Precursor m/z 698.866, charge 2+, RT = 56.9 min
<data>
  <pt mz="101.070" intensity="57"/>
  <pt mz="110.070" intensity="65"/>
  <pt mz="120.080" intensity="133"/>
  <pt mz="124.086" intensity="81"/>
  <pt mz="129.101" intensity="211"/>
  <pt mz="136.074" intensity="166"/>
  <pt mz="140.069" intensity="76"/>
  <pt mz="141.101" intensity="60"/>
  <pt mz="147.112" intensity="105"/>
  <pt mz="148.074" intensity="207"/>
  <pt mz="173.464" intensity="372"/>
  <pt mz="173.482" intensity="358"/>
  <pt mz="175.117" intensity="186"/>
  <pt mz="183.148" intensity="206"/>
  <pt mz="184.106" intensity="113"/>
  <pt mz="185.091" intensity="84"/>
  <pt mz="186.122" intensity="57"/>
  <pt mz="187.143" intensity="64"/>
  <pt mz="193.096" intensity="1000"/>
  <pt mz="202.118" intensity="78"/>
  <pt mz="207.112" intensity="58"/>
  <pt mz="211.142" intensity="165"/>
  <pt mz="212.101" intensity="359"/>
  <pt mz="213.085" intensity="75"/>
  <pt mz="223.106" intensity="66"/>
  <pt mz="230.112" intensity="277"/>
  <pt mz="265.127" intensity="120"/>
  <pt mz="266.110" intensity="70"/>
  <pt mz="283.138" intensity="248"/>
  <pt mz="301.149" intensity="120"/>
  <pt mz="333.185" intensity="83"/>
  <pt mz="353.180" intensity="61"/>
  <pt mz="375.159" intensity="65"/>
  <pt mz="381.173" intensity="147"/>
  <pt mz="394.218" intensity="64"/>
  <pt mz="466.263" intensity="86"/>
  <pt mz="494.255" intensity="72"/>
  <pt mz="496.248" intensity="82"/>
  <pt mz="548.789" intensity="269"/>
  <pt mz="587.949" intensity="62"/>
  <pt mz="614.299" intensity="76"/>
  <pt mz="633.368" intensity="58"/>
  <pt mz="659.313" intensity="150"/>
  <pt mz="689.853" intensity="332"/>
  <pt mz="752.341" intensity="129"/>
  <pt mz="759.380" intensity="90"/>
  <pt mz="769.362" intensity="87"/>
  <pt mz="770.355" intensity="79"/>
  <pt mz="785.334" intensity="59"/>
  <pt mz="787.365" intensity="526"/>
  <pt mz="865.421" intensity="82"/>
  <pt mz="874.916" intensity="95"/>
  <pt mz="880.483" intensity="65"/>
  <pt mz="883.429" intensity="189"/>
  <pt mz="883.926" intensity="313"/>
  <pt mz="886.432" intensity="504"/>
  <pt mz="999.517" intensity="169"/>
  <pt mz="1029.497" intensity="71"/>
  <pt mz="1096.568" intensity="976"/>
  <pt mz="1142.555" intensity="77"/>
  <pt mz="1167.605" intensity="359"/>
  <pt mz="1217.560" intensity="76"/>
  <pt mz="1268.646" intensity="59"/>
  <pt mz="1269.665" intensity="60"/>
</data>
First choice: QTAPLVQYYSAR
Posterior probability: 0.99
Modifications: none | Monoisotopic mass: 1395.7147 Da | Share of listed intensity explained: 53% | Backbone bonds with an ion: 10 of 11 | Protein's organism: Labeo rohita | Measured neutral mass: 1395.717 Da | Stretches of unproven order: S10-A11
Fragment matches: 175.117: y1 | 333.185: y3 | 496.248: y4 | 659.313: y5 | 787.365: y6 | 886.432: y7 | 999.517: y8 | 1096.568: y9 | 548.789: y9++ | 1167.605: y10 | 1268.646: y11 | 230.112: b2 | 301.149: b3 | 769.362: y6-H2O | 212.101: b2-H2O | 213.085: b2-NH3 | 283.138: b3-H2O | 381.173: b4-NH3 | 494.255: b5-NH3 | 101.070: a1 | 202.118: a2 | 689.853: precursor-H2O++ | 183.148: int. PL-CO | 211.142: int. PL | 136.074: imm(Y)

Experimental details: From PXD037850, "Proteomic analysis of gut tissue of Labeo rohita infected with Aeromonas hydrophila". The biological source of the sample is Labeo rohita. The sample: material: intestine tissue; treatment: vehicle (PBS injection); time: 48 hours post infection. Proteins were subjected to digestion with trypsin. The spectra come from Orbitrap Fusion, and fragmentation was by HCD.